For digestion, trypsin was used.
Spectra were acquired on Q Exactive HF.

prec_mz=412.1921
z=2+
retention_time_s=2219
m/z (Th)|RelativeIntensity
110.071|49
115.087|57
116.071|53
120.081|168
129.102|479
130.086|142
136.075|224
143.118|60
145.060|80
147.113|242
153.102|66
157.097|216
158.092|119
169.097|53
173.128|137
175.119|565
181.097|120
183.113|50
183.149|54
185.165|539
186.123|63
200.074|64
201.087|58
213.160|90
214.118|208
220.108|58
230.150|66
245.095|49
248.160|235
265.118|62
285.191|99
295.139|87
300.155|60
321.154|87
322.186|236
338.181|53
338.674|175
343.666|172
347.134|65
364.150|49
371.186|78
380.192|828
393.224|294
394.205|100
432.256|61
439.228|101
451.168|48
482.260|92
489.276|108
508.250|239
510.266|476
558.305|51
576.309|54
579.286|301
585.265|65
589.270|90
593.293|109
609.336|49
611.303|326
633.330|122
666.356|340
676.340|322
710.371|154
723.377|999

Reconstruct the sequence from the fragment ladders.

Precursor: m/z 412.1921; charge: 2+; neutral mass: 822.370 Da.

y ions, from the C-terminus, starting at water plus a proton (19.018):
y1 175.119: +156.101 = R
y2 322.186: +147.067 = F
y3 393.224: +71.038 = A
y4 508.250: +115.026 = possibly D
y5 579.286: +71.036 = A
y6 676.340: +97.054 = P
Remainder from the last y ion to MH+: 147.04 = M(+15.99)

What the steps support is M(ox)PA{115.026}AFR; they leave the rest open.

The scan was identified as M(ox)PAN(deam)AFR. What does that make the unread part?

115.026 = N(deam) (calculated 115.027)
Whole peptide: calculated 822.369 Da, measured 822.370.

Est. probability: 0.99
Assigned peaks: y1 = 175.119; y2 = 322.186; y3 = 393.224; y4 = 508.250; y5 = 579.286; y6 = 676.340; y6 2+ = 338.674; b2 = 245.095; y1-NH3 = 158.092; b2-CH4SO = 181.097; b6-CH4SO = 585.265; prec-CH4SO 2+ = 380.192; imm F = 120.081